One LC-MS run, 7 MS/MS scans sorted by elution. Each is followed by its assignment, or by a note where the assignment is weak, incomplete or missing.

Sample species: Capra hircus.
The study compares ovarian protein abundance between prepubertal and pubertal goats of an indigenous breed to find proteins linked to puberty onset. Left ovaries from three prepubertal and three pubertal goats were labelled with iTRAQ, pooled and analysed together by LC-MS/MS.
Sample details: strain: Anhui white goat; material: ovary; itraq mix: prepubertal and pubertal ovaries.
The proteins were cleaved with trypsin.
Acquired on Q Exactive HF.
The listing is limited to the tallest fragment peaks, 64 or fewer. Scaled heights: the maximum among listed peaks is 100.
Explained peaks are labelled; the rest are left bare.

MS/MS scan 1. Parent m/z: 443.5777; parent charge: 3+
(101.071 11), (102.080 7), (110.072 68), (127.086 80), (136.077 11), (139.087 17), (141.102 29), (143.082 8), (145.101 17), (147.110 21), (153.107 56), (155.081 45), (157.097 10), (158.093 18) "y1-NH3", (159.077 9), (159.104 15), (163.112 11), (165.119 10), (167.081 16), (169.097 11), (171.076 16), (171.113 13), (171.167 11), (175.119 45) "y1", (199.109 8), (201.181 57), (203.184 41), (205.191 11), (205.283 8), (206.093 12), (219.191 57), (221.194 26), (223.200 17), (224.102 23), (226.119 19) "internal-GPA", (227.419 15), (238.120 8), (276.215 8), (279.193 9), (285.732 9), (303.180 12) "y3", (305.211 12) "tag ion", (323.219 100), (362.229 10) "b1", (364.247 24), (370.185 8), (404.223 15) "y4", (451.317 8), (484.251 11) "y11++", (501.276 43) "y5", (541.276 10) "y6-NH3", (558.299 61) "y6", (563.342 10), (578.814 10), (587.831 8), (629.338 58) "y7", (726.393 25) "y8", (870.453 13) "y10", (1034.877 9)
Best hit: (+304.21)-GPSGPAGPTGAR, 0.99

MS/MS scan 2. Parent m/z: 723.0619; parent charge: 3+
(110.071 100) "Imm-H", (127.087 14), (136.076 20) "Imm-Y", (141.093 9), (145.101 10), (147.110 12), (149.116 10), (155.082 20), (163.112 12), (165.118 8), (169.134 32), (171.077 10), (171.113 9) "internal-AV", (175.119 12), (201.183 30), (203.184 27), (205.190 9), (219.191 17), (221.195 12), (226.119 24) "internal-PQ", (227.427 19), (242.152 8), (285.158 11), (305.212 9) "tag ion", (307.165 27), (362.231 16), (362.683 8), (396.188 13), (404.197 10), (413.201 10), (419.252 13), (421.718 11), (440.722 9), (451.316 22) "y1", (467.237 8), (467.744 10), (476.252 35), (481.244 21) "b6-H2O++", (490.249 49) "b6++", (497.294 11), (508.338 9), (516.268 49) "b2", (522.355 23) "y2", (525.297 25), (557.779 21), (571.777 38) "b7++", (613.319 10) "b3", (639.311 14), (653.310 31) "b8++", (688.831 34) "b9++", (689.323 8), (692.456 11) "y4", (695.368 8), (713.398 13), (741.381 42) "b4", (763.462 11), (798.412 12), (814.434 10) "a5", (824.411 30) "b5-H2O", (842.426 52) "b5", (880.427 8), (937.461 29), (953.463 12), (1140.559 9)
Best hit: (+304.21)-D(-18.01)NPQTHYYAVAVAK(+304.21), 0.85; else none of these, 0.15

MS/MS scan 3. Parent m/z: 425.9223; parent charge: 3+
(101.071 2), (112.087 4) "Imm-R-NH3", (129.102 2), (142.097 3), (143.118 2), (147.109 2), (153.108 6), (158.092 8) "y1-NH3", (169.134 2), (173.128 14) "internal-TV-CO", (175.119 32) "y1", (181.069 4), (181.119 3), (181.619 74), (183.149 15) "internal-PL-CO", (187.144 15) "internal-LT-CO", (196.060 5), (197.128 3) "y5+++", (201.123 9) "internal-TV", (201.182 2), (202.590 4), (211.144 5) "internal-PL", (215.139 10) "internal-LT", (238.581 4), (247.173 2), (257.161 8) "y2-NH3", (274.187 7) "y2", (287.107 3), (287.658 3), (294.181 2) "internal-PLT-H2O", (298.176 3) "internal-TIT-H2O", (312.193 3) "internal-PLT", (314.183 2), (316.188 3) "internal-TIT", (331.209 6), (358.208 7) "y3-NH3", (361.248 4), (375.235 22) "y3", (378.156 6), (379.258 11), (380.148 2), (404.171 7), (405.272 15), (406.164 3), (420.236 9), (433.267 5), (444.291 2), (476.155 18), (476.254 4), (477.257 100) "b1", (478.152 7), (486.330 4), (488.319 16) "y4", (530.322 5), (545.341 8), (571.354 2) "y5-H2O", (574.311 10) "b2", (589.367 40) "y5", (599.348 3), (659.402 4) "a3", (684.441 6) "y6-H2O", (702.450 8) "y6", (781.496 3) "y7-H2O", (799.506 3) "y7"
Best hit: (+304.21)-D(+57.02)PLTITVR, 0.90

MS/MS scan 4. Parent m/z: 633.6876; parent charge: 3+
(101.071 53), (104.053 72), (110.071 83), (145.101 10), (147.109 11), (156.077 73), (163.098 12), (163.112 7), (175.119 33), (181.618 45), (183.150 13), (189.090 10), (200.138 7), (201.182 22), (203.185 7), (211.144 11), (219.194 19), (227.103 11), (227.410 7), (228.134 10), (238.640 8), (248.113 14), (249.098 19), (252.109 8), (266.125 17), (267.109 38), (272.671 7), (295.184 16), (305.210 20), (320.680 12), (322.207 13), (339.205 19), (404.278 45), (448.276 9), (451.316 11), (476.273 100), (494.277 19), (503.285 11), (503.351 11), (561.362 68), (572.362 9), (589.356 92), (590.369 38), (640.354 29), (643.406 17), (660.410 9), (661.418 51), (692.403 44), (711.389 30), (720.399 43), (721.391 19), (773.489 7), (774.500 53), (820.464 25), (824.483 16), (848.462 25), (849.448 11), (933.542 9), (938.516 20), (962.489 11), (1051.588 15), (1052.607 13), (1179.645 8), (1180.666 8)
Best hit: unidentified

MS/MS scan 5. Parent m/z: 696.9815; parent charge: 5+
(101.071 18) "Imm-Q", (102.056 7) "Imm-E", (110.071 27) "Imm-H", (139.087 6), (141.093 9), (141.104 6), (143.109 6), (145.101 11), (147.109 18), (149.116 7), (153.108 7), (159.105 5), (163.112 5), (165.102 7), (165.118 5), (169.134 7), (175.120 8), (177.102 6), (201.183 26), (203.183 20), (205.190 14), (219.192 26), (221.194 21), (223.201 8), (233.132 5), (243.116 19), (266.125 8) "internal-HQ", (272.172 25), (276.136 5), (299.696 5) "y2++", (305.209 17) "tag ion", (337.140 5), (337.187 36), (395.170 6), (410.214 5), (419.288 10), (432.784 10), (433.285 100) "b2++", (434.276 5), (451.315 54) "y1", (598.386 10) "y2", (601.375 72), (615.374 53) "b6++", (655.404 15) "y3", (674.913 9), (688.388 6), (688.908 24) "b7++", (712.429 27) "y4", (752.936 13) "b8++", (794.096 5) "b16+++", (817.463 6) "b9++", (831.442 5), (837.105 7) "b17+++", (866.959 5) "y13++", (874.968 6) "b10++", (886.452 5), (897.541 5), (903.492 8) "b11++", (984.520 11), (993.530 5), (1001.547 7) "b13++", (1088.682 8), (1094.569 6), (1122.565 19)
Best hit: (+304.21)-QK(+304.21)PD(-18.01)GIFQEDGPVIHQEM(+15.99)IGGFK(+304.21), 0.75; else (+304.21)-QK(+304.21)PD(-18.01)GIFQEDGP(+15.99)VIHQEMIGGFK(+304.21), 0.10; else none of these, 0.15
Positional isomers that this scan does not fully resolve.

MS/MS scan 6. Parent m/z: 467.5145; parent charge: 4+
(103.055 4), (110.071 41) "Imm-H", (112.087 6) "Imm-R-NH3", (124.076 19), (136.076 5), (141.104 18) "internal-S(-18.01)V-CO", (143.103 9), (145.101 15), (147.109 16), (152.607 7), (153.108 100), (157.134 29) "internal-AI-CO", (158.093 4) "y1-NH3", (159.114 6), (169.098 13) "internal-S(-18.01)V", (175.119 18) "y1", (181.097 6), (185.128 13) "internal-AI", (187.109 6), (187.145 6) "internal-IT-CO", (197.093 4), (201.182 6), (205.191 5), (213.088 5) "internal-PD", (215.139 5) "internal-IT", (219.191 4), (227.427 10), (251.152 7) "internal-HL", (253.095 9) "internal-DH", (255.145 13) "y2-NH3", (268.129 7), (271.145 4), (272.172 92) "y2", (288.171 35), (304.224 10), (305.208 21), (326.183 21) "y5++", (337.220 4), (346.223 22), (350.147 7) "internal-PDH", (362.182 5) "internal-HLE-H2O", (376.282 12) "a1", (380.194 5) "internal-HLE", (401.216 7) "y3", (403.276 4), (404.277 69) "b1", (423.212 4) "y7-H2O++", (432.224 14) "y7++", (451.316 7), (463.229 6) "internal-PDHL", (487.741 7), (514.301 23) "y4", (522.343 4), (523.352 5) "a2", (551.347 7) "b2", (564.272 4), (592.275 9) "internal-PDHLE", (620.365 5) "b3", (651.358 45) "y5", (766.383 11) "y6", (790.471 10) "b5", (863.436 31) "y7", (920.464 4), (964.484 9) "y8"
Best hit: (+304.21)-VFS(-18.01)VAITPDHLEPR, 0.85; else none of these, 0.15

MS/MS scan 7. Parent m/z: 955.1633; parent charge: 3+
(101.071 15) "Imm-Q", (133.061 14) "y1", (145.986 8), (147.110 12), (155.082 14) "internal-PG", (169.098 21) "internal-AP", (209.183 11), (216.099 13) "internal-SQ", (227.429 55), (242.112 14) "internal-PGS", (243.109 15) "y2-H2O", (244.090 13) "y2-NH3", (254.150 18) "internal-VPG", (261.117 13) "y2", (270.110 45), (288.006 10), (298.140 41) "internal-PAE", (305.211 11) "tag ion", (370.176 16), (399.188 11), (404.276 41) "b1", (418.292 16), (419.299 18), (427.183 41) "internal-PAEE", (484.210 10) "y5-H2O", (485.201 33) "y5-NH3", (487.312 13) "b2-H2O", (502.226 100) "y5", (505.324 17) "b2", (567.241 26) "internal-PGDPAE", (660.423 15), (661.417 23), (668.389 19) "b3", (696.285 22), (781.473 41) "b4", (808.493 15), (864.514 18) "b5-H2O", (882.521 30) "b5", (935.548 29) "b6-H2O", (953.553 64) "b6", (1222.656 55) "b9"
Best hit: (+304.21)-VTYLTAPGDPAEEVLGTIMVPGSQN, 0.90